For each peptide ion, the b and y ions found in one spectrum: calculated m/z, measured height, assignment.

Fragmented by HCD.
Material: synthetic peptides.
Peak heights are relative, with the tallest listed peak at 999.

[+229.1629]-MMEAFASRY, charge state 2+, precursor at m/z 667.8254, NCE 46
182.081 (30) y1+
322.164 (20) y5++
338.182 (40) y2+
361.211 (370) b1+
425.214 (40) y3+
492.251 (290) b2+
496.251 (40) y4+
577.288 (20) b8++
621.294 (999) b3+
643.320 (40) y5+
692.331 (829) b4+
714.357 (120) y6+
839.399 (260) b5+
843.400 (40) y7+
910.436 (60) b6+
974.440 (50) y8+

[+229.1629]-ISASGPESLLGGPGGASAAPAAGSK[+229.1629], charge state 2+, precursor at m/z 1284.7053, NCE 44
343.254 (559) b1+
376.276 (330) y1+
430.286 (669) b2+
463.308 (200) y2+
501.323 (470) b3+
520.329 (410) y3+
588.355 (480) b4+
591.366 (350) y4+
645.377 (450) b5+
662.403 (100) y5+
742.430 (60) b6+
759.456 (999) y6+
830.493 (220) y7+
871.472 (440) b7+
901.530 (70) y8+
958.504 (569) b8+
988.562 (70) y9+
1059.600 (20) y10+
1071.588 (240) b9+
1116.621 (20) y11+
1173.642 (10) y12+
1184.672 (100) b10+
1241.694 (80) b11+
1270.695 (40) y13+
1298.715 (70) b12+
1327.717 (20) y14+
1384.738 (30) y15+

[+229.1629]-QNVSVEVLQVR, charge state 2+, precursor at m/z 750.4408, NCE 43
175.119 (999) y1+
274.187 (170) y2+
358.229 (649) b1+
402.246 (150) y3+
472.272 (689) b2+
515.330 (100) y4+
571.340 (420) b3+
614.398 (390) y5+
658.372 (669) b4+
743.441 (80) y6+
757.441 (360) b5+
842.509 (100) y7+
886.483 (869) b6+
929.541 (200) y8+
985.552 (240) b7+
1028.610 (80) y9+
1098.636 (70) b8+
1142.653 (110) y10+

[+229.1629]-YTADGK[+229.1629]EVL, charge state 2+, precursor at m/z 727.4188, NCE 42
132.102 (80) y1+
231.170 (160) y2+
393.234 (699) b1+
494.281 (420) b2+
547.816 (90) b6++
565.318 (210) b3+
612.337 (410) b7++
661.871 (70) b8++
680.345 (999) b4+
737.367 (140) b5+
774.492 (669) y5+
889.519 (100) y6+
960.556 (130) y7+
1061.604 (180) y8+

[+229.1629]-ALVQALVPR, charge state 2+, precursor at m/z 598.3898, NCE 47
175.119 (569) y1+
272.172 (979) y2+
301.207 (999) b1+
342.214 (40) y6++
371.240 (120) y3+
414.291 (979) b2+
484.324 (100) y4+
513.360 (839) b3+
555.361 (120) y5+
641.418 (899) b4+
683.420 (110) y6+
712.456 (859) b5+
782.488 (100) y7+
825.540 (150) b6+
895.572 (100) y8+
924.608 (20) b7+

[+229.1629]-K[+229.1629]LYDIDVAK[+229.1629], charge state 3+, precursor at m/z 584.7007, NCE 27
294.218 (40) b1++
350.760 (90) b2++
376.276 (110) y1+
432.291 (140) b3++
447.313 (240) y2+
489.805 (999) b4++
546.381 (310) y3+
587.428 (20) b1+
603.860 (659) b6++
653.395 (180) b7++
661.408 (180) y4+
688.913 (70) b8++
774.492 (330) y5+
889.519 (80) y6+
978.602 (30) b4+
1052.583 (50) y7+
1091.687 (10) b5+
1165.667 (20) y8+
1206.714 (20) b6+

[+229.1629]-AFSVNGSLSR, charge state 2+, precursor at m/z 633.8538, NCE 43
175.119 (999) y1+
262.151 (170) y2+
301.207 (699) b1+
375.235 (70) y3+
448.276 (420) b2+
462.267 (70) y4+
519.289 (150) y5+
535.308 (849) b3+
633.331 (310) y6+
634.376 (889) b4+
732.400 (90) y7+
748.419 (220) b5+
805.441 (250) b6+
819.432 (210) y8+
892.473 (270) b7+
966.500 (230) y9+
1005.557 (30) b8+

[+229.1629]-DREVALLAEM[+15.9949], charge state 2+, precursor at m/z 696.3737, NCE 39
166.053 (609) y1+
295.096 (50) y2+
345.197 (480) b1+
400.727 (599) b5++
457.269 (999) b6++
501.298 (80) b2+
513.811 (799) b7++
549.329 (420) b8++
613.851 (200) b9++
630.341 (70) b3+
729.409 (90) b4+
800.446 (330) b5+
913.530 (400) b6+
1026.615 (160) b7+
1097.652 (80) b8+

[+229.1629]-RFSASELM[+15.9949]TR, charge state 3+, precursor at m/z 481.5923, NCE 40
175.119 (639) y1+
193.639 (200) b1++
212.105 (20) y3++
267.173 (60) b2++
276.167 (180) y2+
310.690 (70) b3++
346.208 (60) b4++
386.271 (40) b1+
389.724 (200) b5++
423.202 (40) y3+
454.245 (999) b6++
510.787 (280) b7++
536.286 (50) y4+
584.305 (40) b8++
620.372 (30) b3+
665.329 (20) y5+
691.409 (30) b4+
752.361 (50) y6+
778.441 (60) b5+
907.484 (250) b6+
1020.568 (50) b7+

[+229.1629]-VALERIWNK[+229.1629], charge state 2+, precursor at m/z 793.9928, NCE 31
329.239 (439) b1+
376.276 (999) y1+
400.276 (242) b2+
473.295 (560) y5++
490.319 (197) y2+
513.360 (151) b3+
606.359 (76) b8++
629.877 (121) y8++
642.402 (318) b4+
676.398 (303) y3+
789.482 (272) y4+
798.503 (182) b5+
911.588 (121) b6+
945.583 (288) y5+
1074.626 (121) y6+
1187.710 (182) y7+
1211.710 (257) b8+
1258.747 (454) y8+

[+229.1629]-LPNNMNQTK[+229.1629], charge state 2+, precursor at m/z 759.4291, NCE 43
343.254 (999) b1+
376.276 (919) y1+
477.323 (500) y2+
605.382 (210) y3+
668.393 (180) b4+
719.425 (260) y4+
850.465 (80) y5+
913.476 (120) b6+
1078.551 (90) y7+
1175.604 (210) y8+

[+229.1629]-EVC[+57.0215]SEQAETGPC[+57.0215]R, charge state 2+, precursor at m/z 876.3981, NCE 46
175.119 (300) y1+
335.150 (30) y2+
359.213 (999) b1+
432.202 (110) y3+
458.281 (280) b2+
489.224 (210) y4+
590.271 (270) y5+
618.312 (250) b3+
705.344 (150) b4+
719.314 (40) y6+
790.351 (50) y7+
834.386 (210) b5+
918.410 (70) y8+
962.445 (150) b6+
1033.482 (60) b7+
1047.452 (20) y9+
1134.484 (40) y10+
1162.525 (30) b8+
1294.515 (30) y11+
1393.583 (20) y12+

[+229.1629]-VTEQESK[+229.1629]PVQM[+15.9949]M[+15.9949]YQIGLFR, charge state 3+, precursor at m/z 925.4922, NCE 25
630.864 (999) b7++
728.924 (250) b9++
980.023 (250) y14++
1223.619 (250) y18++